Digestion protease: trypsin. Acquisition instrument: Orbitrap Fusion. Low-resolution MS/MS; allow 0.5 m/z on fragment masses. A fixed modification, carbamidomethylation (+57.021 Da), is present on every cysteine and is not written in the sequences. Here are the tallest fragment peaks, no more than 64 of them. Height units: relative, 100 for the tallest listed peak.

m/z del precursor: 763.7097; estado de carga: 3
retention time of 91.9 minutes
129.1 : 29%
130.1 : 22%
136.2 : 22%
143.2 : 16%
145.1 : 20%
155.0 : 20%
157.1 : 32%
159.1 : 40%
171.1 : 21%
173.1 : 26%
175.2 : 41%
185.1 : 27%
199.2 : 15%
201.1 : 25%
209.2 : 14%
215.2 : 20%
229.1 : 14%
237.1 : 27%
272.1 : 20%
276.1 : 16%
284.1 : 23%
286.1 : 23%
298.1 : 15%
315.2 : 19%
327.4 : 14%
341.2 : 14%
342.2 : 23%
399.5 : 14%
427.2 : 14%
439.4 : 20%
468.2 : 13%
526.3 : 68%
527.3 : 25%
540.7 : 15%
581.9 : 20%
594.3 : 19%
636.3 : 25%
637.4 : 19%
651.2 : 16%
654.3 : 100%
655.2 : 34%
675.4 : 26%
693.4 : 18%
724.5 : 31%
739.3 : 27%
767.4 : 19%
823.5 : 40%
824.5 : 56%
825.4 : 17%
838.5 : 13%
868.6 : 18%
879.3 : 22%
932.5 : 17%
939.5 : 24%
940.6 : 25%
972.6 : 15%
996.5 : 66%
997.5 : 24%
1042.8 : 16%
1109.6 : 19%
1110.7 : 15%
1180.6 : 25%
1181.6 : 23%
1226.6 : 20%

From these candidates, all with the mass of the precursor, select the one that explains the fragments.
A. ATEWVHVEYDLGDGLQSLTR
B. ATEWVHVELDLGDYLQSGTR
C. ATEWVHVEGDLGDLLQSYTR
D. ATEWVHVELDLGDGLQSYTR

Answer: D (ATEWVHVELDLGDGLQSYTR). Matched b and y ions by option: 6 for A, 11 for B, 11 for C and 16 for D.

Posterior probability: 99%
Peak annotations:
y5: 654.3
y4: 526.3
y9: 996.5
y7: 824.5
y1: 175.2
b7: 823.5
immonium W: 159.1
y5 13C: 655.2
y1-H2O: 157.1
b6 or b13-H2O 2+: 724.5
b2: 173.1
y5-H2O: 636.3
b10: 1180.6
y4 13C: 527.3
y8: 939.5
y9 13C: 997.5
b10 13C: 1181.6
b3-H2O: 284.1
immonium Y: 136.2
a2: 145.1
b10-H2O 2+: 581.9
y10 or y19 2+: 1109.6
y6: 767.4
y7 13C: 825.4
y2: 276.1